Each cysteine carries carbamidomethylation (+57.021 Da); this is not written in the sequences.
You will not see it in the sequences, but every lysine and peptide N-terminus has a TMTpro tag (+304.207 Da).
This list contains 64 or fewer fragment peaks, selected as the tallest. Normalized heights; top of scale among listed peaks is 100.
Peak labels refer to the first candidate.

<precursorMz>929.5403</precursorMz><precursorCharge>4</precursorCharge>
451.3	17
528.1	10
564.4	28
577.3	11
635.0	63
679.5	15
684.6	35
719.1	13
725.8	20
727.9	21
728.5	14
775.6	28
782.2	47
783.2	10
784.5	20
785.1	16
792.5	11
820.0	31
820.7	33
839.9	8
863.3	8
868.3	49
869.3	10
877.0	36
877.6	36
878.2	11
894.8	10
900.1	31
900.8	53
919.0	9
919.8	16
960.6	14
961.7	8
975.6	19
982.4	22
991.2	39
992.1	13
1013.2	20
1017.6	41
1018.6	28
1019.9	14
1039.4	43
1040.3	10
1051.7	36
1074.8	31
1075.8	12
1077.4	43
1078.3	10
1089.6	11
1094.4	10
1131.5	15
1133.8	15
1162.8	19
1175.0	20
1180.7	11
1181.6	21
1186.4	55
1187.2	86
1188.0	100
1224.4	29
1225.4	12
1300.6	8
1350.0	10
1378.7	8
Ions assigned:
y1 +K: 451.3
y2 +I: 564.4
y3 +D: 679.5
y4 +L: 792.5
y6 +PA: 960.6
y7 +G: 1017.6
y8++ +K: 725.8
y9++ +L: 782.2
y14++: 1039.4
y15++ +A: 1074.8
y16++ +L: 1131.5
y17++ +S: 1175.0
y18++ +V: 1224.4
b4++: 528.1
b5++ +V: 577.3
b6++ +D: 635.0
b7++ +V: 684.6
b8++ +S: 727.9
b9++ +L: 784.5
b10++ +A: 820.0
b11++ +N: 877.0
b13++ +VE: 991.2
b14++ +G: 1019.9
b15++ +D: 1077.4
b16++ +L: 1133.8
b17++ +K: 1350.0
b18++ +G: 1378.7
b21+++ +PAL: 1013.2
b22+++ +D: 1051.7
y13++ or b13-H2O++: 982.4
y6 iso1: 961.7
y7 iso1: 1018.6
Assignment: MKGEVDVSLANVEGDLKGPALDIK 99%
Molecular formula: C140[13C]28H284N32[15N]8O49S | Calculated monoisotopic mass: 3714.1384 Da | Error: -1.7 ppm | Bond coverage: 18 of 23 | Measured neutral mass: 3714.132 Da | Order not fixed by the main ion series: M1-E4, V12-E13, P19-A20

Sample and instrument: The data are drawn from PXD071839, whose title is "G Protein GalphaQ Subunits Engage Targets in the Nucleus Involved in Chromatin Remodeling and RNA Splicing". The specimen is from Homo sapiens. The sample: strain: HEK293A; material: cells; extract: streptavidin pulldown of biotinylated proteins; multiplexed conditions: Galphaq(Q209L)-TurboID, Galphaq(wild type)-TurboID, TurboID-CaaX control. Enzyme: trypsin. MS instrument: Orbitrap Fusion | fragmentation: CID. Fragments were measured at unit resolution, so match them within 0.5 m/z.